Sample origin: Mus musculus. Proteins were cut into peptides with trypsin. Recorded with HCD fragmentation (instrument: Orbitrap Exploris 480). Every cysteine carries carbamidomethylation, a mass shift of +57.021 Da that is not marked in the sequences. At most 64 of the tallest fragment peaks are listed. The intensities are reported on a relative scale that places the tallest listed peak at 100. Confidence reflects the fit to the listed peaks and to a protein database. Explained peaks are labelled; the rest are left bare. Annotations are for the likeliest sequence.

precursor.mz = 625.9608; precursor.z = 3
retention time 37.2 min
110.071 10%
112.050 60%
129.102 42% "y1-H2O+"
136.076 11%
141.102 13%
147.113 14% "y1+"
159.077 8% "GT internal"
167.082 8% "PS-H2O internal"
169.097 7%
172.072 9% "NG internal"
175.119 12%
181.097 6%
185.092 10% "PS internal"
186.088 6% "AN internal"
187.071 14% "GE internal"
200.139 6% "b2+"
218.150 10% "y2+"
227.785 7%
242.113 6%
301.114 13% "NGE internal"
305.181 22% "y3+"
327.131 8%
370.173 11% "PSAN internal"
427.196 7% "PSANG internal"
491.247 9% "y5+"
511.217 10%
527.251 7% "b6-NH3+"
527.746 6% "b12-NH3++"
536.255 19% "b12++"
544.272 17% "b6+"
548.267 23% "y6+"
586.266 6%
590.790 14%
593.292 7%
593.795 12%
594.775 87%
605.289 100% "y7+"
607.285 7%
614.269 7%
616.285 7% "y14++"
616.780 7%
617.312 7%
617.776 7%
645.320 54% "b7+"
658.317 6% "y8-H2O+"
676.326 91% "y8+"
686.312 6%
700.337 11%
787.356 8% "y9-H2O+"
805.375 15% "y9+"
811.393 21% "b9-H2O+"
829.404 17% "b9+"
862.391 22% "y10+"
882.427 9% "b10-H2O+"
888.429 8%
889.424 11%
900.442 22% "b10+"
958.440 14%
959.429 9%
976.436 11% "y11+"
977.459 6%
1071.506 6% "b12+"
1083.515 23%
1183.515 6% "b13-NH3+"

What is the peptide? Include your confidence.
KAGGTETPSANGEAGGGESAK, very strong, 99%

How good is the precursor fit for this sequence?
Taking 625.9608 as the calculated m/z, the error equals 0.0 ppm.

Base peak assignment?
m/z: 605.289 | Ion: y7+ | Description: the last 7 residues (GGGESAK), charge 1+